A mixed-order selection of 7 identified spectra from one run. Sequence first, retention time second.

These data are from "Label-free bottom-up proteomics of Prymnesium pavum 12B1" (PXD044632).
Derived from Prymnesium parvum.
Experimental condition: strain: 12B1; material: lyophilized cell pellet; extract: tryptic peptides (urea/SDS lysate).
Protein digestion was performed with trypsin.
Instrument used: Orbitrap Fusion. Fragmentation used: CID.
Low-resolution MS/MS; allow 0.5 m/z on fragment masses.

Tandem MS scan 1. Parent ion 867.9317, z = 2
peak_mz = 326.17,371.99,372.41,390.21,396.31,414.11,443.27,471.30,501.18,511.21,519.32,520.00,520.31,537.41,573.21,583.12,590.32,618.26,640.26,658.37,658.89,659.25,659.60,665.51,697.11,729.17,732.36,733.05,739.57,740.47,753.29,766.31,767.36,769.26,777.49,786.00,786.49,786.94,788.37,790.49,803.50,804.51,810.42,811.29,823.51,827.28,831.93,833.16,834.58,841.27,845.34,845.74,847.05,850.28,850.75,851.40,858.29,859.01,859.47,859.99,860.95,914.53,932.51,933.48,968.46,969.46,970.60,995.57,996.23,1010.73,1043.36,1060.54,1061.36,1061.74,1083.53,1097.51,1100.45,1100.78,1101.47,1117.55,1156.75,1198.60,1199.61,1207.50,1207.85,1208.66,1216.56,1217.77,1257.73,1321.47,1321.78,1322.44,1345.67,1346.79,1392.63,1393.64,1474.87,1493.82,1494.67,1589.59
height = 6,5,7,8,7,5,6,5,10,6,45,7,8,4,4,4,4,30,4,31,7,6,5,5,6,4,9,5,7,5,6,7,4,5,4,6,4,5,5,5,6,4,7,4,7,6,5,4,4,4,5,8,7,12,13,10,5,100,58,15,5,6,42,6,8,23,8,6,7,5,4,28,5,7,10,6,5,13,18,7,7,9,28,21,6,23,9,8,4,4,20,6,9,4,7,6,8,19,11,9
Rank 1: QITANFQSNIVEENK
Confidence in the match: firm
Ion assignments:
390.21,y3
519.32,y4
618.26,y5
845.34,y7
932.51,y8
1060.54,y9
1207.50,y10
1321.78,y11
1392.63,y12
1493.82,y13
803.50,b7
1117.55,b10
1216.56,b11
1345.67,b12
1474.87,b13
501.18,y4-18
914.53,y8-18
326.17,b3-17
396.31,b4-18
511.21,b5-17
658.37,b6-17
786.49,b7-17
1198.60,b11-18
1199.61,b11-17
859.01,parent-18^2+
804.51,b7 iso1
933.48,y8 iso1
1061.36,y9 iso1
1346.79,b12 iso1
1393.64,y12 iso1
1494.67,y13 iso1
Eluted at 72.3 min

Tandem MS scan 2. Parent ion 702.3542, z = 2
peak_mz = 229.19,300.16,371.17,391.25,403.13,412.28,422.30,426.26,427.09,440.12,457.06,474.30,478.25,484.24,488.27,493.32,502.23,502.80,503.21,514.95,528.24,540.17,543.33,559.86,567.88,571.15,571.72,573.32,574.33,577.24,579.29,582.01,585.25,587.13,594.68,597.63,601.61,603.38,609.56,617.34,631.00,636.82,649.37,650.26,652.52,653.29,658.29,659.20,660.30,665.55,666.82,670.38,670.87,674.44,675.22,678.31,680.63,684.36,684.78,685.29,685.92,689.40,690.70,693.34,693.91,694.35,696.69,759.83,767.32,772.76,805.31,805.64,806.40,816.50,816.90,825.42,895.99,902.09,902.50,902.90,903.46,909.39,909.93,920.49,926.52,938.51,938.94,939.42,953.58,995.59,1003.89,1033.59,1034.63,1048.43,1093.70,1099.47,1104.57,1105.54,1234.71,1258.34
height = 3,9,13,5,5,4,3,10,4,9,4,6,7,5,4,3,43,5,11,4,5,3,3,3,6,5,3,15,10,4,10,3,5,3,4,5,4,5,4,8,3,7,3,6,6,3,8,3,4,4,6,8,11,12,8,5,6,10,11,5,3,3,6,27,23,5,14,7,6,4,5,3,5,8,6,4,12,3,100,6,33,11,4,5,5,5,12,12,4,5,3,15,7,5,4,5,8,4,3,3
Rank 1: AVEAMPLLTSDEK
Confidence in the match: firm
Ion assignments:
391.25,y3
478.25,y4
579.29,y5
902.50,y8
1033.59,y9
1104.57,y10
617.34,y11^2+
300.16,b3
371.17,b4
502.23,b5
825.42,b8
926.52,b9
484.24,b5-18
995.59,b10-18
474.30,a5
684.36,a7
693.34,parent-18^2+
1034.63,y9 iso1
1105.54,y10 iso1
Eluted at 77.7 min

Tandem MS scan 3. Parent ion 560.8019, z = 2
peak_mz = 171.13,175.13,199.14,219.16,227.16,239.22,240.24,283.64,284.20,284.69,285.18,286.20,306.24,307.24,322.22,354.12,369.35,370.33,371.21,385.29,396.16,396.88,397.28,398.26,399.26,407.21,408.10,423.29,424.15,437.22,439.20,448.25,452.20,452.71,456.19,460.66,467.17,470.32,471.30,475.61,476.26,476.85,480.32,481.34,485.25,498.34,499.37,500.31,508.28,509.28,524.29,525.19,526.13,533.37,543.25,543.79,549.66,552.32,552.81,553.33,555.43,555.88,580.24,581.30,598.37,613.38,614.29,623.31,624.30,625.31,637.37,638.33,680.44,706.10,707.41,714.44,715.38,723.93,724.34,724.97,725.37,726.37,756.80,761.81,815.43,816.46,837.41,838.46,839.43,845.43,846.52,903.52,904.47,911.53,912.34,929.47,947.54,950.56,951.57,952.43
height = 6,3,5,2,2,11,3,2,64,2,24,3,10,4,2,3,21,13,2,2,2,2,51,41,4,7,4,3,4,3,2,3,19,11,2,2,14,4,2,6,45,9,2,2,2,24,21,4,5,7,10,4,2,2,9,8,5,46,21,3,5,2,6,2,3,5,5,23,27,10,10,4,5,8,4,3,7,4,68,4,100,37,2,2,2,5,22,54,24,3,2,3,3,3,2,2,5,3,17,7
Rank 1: GLLITDTTMR
Confidence in the match: firm
Ion assignments:
175.13,y1
306.24,y2
407.21,y3
508.28,y4
623.31,y5
724.34,y6
837.41,y7
950.56,y8
171.13,b2
284.20,b3
397.28,b4
498.34,b5
613.38,b6
714.44,b7
815.43,b8
480.32,b5-18
369.35,a4
Eluted at 75.3 min

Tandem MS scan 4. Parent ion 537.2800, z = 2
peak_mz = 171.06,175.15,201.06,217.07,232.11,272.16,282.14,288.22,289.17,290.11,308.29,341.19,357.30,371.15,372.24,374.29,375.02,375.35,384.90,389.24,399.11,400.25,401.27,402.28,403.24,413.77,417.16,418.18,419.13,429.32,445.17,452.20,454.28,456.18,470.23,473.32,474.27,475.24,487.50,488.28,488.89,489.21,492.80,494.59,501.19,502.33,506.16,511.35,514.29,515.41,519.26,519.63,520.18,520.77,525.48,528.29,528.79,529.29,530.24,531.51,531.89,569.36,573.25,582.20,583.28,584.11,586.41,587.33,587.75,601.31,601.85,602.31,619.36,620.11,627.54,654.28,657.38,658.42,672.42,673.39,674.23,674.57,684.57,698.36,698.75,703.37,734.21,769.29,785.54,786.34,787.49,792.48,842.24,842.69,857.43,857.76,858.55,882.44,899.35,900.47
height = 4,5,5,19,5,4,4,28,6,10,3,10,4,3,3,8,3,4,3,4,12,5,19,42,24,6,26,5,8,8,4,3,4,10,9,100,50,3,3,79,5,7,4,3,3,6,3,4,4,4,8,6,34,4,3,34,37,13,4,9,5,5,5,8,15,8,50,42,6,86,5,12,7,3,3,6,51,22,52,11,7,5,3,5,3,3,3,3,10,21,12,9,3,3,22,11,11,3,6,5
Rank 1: TDAEALANLR
Confidence in the match: firm
Ion assignments:
175.15,y1
402.28,y3
473.32,y4
586.41,y5
657.38,y6
857.43,y8
429.32,y8^2+
217.07,b2
417.16,b4
488.28,b5
601.31,b6
672.42,b7
786.34,b8
456.18,y4-17
569.36,y5-17
399.11,b4-18
470.23,b5-18
583.28,b6-18
654.28,b7-18
882.44,b9-17
389.24,a4
288.22,y2 or b3
528.29,parent-18^2+
418.18,b4 iso1
658.42,y6 iso1
673.39,b7 iso1
787.49,b8 iso1
Eluted at 61.6 min

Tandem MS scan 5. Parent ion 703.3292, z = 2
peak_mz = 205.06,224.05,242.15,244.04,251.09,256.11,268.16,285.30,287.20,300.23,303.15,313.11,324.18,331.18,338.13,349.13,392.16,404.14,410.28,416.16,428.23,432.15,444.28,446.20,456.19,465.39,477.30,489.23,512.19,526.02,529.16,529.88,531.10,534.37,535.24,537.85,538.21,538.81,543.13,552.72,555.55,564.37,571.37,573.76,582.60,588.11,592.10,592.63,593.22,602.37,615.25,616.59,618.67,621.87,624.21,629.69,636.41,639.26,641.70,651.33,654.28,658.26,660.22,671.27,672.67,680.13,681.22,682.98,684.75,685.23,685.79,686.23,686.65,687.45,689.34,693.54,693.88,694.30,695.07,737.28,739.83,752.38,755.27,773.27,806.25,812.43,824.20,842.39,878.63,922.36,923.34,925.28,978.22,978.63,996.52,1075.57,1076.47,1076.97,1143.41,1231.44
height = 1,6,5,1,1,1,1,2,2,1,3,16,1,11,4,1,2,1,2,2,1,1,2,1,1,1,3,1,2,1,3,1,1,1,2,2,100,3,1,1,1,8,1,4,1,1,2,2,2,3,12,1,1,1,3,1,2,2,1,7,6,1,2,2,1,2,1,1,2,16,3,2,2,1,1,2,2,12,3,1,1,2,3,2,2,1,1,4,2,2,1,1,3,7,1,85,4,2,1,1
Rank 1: ASTAPPETSPEYR
Confidence in the match: firm
Ion assignments:
338.13,y2
564.37,y4
651.33,y5
978.63,y8
1075.57,y9
538.21,y9^2+
573.76,y10^2+
624.21,y11^2+
331.18,b4
654.28,b7
755.27,b8
842.39,b9
615.25,y11-18^2+
242.15,b3-18
313.11,b4-18
410.28,b5-18
303.15,a4
694.30,parent-18^2+
1076.47,y9 iso1
Eluted at 36.3 min

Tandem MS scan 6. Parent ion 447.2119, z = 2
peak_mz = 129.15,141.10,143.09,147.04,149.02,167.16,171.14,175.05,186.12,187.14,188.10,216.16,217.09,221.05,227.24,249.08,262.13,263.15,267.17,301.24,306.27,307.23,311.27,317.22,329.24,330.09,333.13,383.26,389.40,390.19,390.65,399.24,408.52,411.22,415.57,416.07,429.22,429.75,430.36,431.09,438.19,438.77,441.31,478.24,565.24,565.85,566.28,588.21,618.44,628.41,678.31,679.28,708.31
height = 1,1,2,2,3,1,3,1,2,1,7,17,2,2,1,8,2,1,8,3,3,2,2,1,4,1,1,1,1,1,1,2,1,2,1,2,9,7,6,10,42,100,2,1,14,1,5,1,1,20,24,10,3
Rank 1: NTLSDSEK
Confidence in the match: firm
Ion assignments:
147.04,y1
565.24,y5
678.31,y6
216.16,b2
329.24,b3
416.07,b4
399.24,b4-17
188.10,a2
301.24,a3
438.19,parent-18^2+
679.28,y6 iso1
Eluted at 8.1 min

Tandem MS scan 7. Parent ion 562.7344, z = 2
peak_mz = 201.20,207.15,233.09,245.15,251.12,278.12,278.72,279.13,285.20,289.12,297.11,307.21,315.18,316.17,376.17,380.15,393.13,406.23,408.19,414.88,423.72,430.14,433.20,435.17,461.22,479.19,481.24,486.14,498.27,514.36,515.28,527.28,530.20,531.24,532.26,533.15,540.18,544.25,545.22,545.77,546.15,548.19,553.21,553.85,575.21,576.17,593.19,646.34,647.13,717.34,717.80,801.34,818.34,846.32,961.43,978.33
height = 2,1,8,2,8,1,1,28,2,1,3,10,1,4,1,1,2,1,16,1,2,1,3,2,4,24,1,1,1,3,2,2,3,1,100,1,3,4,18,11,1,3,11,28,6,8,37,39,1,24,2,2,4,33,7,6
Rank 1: YDEANPQC(cam)K
Confidence in the match: firm
Ion assignments:
307.21,y2
435.17,y3
532.26,y4
646.34,y5
717.34,y6
846.32,y7
423.72,y7^2+
279.13,b2
408.19,b3
479.19,b4
593.19,b5
818.34,b7
978.33,b8
514.36,y4-18
461.22,b4-18
575.21,b5-18
576.17,b5-17
801.34,b7-17
251.12,a2
553.85,parent-18^2+
533.15,y4 iso1
Eluted at 16.5 min